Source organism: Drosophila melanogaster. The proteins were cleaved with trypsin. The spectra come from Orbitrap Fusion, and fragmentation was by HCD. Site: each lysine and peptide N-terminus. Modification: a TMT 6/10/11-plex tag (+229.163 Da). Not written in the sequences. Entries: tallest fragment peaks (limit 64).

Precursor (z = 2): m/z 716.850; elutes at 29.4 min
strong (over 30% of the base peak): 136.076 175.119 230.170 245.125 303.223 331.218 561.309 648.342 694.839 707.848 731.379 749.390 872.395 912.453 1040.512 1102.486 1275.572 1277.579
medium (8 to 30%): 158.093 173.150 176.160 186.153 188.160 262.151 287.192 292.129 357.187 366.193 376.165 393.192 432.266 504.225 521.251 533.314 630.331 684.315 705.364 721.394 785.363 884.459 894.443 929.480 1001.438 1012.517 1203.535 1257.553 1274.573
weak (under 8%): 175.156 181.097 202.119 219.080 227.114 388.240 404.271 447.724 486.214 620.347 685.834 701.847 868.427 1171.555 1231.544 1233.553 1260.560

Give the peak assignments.
- y1 +R, 175.12
- y2 +S, 262.15
- y3 +M, 393.19
- y4 +Q, 521.25
- y5 +Y, 684.32
- y6 +T, 785.36
- y7 +S, 872.40
- y8 +E, 1001.44
- y9 +T, 1102.49
- b1 +T, 331.22
- b2 +T, 432.27
- b3 +E, 561.31
- b4 +S, 648.34
- b5 +T, 749.39
- b6 +Y, 912.45
- b7 +Q, 1040.51
- b8 +M, 1171.56
- y1-NH3, 158.09
- y2-NH3, 245.13
- y3-NH3, 376.17
- y4-NH3, 504.23
- b4-H2O, 630.33
- b5-H2O, 731.38
- b6-H2O, 894.44
- a1, 303.22
- a2, 404.27
- a3, 533.31
- a4, 620.35
- a5, 721.39
- a6, 884.46
- a7, 1012.52
- precursor-H2O²⁺, 707.85
- int MS, 219.08
- int YQ, 292.13
- imm(Y), 136.08
- intact tag, 230.17

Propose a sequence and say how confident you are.
TTESTYQMSR
Posterior probability: 99%